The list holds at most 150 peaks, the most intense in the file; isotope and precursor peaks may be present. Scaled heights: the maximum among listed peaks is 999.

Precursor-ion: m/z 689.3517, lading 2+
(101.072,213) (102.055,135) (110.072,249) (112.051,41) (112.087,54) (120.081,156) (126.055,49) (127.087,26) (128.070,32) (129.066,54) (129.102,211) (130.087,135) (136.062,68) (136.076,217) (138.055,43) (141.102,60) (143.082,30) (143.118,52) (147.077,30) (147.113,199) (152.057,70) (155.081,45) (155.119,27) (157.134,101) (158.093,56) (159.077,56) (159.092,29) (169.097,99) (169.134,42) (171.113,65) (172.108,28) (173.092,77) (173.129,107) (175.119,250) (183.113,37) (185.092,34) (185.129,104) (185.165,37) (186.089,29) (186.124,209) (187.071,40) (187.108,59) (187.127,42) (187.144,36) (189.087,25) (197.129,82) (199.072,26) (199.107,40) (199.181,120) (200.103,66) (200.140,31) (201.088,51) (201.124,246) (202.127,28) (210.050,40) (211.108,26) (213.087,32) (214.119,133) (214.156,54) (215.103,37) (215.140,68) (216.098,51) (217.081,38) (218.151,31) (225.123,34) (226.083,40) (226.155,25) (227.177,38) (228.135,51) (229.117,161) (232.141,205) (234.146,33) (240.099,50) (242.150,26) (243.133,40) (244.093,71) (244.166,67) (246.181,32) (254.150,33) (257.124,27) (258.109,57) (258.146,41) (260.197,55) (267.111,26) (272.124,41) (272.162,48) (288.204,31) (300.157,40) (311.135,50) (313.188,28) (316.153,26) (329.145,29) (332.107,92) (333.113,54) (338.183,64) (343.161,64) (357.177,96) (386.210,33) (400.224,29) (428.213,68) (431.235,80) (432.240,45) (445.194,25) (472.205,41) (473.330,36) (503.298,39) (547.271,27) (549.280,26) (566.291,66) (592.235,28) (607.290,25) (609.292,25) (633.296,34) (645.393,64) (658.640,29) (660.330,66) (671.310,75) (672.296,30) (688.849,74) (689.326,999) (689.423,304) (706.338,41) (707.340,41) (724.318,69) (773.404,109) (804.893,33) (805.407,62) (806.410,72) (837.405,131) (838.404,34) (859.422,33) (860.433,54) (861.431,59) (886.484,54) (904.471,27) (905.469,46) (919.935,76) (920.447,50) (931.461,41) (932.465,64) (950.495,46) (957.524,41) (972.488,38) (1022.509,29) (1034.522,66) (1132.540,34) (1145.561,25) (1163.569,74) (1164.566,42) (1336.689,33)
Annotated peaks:
- y1 +K, 147.11
- y2 +V, 246.18
- y5 +M[Oxidation]SE, 609.29
- y6 +D, 724.32
- y7 +L, 837.41
- y8 +I, 950.50
- b2 +VE, 229.12
- b3 +Q, 357.18
- b4 +A, 428.21
- b10, 1132.54
- y1-H2O, 129.10
- y1-NH3, 130.09
- y7-CH4SO, 773.40
- y8-CH4SO, 886.48
- y8-H2O, 932.47
- y9-CH4SO, 957.52
- y10-H2O 2+, 566.29
- b2-H2O, 211.11
- a2, 201.12
- Q immonium, 101.07
- E immonium, 102.06
- a2 isotope, 202.13
- y7 isotope, 838.40
Interpretation: VEQAILDM[Oxidation]SEVK
Match confidence: almost certain
Runners-up: none close
Mods: oxidation on M8
Calculated monoisotopic mass: 1376.6857 Da
Matched intensity: 21%
Bond coverage: 8 of 11
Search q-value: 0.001
Neutral mass: 1376.689 Da

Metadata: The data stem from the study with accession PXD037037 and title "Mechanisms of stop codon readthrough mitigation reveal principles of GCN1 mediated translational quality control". The study's record names Caenorhabditis elegans and Homo sapiens. The sample was digested using trypsin. For these measurements the instrument was Q Exactive HF and fragmentation was done by HCD.